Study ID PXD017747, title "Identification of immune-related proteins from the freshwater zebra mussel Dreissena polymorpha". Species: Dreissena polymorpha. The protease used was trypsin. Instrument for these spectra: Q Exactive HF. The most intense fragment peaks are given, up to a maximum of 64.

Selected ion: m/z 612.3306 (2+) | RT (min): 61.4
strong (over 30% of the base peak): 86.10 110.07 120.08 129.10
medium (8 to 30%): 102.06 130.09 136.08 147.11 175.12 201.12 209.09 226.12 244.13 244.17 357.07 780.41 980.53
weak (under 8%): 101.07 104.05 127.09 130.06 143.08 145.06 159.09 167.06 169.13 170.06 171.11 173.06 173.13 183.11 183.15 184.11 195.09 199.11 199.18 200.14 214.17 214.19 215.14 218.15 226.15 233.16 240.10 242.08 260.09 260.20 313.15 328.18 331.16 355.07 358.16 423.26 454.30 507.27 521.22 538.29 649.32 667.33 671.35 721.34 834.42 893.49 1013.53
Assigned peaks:
- 147.11: y1+
- 260.20: y2+
- 423.26: y3+
- 538.29: y4+
- 667.33: y5+
- 780.41: y6+
- 893.49: y7+
- 980.53: y8+
- 244.13: b2+
- 331.16: b3+
- 129.10: y1-H2O+
- 130.09: y1-NH3+
- 649.32: y5-H2O+
- 226.12: b2-H2O+
- 313.15: b3-H2O+
- 358.16: internal-LED
- 86.10: L/I immonium
- 102.06: E immonium
- 136.08: Y immonium
Putative IDs:
- DKSILEDYIK 0.99
Share of listed intensity explained: 55% | Measured neutral mass: 1222.647 Da | Order taken from the database: D1-K2